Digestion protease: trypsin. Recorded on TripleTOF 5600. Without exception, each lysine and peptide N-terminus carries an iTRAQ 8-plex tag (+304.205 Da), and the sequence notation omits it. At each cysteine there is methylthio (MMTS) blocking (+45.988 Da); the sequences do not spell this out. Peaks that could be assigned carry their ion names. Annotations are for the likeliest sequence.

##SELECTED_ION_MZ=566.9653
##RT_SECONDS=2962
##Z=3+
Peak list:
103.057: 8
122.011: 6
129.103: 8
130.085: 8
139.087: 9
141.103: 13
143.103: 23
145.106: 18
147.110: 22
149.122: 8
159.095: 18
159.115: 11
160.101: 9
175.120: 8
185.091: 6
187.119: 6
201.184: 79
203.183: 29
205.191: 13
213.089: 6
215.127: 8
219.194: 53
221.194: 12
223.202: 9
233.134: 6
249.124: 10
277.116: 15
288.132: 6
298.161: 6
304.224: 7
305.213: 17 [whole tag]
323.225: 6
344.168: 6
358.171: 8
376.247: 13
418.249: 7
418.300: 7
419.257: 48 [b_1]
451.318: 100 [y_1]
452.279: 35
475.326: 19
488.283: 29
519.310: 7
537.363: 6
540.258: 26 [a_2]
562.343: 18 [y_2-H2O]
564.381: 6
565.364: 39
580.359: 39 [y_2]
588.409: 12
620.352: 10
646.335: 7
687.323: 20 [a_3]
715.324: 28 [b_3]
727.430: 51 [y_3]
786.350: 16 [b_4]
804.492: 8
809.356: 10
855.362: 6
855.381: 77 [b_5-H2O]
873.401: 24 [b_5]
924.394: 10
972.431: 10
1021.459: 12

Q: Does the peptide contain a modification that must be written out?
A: No, none to report.

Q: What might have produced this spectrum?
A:
1. NCFASVFEK	0.99

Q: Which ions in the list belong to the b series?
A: b1, b3, b4 and b5.

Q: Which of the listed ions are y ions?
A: y1, y2 and y3.